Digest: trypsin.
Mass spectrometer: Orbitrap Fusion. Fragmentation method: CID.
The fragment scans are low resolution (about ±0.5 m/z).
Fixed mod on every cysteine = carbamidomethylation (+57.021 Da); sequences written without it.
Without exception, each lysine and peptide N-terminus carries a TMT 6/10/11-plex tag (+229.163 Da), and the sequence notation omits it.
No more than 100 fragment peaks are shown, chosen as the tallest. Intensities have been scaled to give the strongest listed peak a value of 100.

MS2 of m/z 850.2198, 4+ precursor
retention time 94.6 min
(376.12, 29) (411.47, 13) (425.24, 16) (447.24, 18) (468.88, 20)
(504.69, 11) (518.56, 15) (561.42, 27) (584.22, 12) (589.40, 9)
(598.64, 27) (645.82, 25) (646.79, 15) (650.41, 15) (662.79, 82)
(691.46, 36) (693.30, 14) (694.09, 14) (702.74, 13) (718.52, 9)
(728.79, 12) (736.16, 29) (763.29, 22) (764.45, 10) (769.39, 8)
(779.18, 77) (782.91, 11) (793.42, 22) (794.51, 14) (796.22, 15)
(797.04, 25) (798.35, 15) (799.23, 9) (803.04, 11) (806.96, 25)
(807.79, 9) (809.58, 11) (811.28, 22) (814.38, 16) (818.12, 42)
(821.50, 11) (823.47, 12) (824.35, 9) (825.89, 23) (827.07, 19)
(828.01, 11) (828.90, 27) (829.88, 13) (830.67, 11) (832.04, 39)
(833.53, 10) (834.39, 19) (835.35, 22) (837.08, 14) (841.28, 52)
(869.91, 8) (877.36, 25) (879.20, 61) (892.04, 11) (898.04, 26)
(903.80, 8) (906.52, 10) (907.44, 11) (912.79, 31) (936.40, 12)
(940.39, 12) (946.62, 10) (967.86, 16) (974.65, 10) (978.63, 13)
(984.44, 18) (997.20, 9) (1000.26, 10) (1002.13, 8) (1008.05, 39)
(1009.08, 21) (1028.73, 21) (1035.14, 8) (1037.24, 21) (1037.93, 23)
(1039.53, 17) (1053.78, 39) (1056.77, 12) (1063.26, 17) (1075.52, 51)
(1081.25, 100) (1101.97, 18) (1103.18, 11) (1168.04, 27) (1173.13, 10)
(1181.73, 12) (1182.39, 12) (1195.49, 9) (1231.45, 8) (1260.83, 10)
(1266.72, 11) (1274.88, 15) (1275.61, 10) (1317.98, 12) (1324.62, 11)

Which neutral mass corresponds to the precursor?
(m/z − 1.00728) × 4 = 3396.850 Da.

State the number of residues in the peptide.
The peptide is 21 residues long.

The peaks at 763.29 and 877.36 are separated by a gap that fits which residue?
The residue matching the gap of 114.07 is asparagine (N), residue mass 114.04.

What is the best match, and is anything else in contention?
1. KYVSVCEGPLKEQEWNTTNAK | secure, 99%

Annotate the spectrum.
662.79,b7++
779.18,b14+++
879.20,b16+++
841.28,b15+++
691.46,b8++
912.79,b17+++
561.42,y3
1168.04,b14++
877.36,y6
763.29,y5
468.88,b4++
1101.97,y15++
447.24,y2
1039.53,b12++
1182.39,y16++
821.50,a3 or y17+++
1324.62,b7 or y19++
764.45,y5 13C
1231.45,y17++

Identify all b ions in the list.
b4, b7, b8, b12, b14, b15, b16 and b17.